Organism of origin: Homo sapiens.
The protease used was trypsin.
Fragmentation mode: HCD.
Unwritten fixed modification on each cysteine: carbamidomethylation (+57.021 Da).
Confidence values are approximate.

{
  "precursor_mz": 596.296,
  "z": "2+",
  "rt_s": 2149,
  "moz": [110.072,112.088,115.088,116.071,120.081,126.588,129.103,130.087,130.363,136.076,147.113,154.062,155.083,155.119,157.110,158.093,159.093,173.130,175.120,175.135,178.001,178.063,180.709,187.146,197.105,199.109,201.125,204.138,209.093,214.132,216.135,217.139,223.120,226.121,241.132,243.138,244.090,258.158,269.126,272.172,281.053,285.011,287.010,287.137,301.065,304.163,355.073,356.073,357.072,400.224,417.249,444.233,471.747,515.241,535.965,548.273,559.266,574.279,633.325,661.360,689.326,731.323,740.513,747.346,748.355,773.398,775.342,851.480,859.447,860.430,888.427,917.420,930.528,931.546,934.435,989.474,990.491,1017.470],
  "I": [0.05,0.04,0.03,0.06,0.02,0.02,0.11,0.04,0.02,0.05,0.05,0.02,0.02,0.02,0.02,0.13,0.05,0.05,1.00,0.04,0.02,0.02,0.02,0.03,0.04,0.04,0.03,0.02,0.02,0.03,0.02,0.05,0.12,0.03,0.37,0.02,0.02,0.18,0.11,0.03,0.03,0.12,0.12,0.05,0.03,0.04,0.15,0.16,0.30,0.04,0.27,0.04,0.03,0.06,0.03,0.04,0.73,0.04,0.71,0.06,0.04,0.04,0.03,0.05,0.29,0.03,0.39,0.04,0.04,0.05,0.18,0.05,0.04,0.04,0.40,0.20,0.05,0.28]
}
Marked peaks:
- 175.120: y1 +R
- 304.163: y2 +Q(deam)
- 417.249: y3 +L
- 633.325: y5 +SE
- 748.355: y6 +D
- 934.435: y7 +W
- 258.158: b2 +TR
- 559.266: b4 +WD
- 775.342: b6 +SE
- 888.427: b7 +L
- 1017.470: b8 +Q(deam)
- 157.110: y1-H2O
- 158.093: y1-NH3
- 287.137: y2-NH3
- 400.224: y3-NH3
- 731.323: y6-NH3
- 241.132: b2-NH3
- 747.346: a6
- 860.430: a7
- 989.474: a8
- 243.138: EL internal
- 112.088: immonium R-NH3
- 159.093: immonium W
Proposed peptide: TRWDSELQ(deam)R
Reliability: 99%
Modifications: deamidation on Q8; Formula: C50H78N16O18; Calculated monoisotopic mass: 1190.5680 Da; Explained intensity: 66%; Source protein: GPI-anchor transamidase component PIGT (PIGT, Q969N2); Protein's organism: Homo sapiens; Measured neutral mass: 1190.577 Da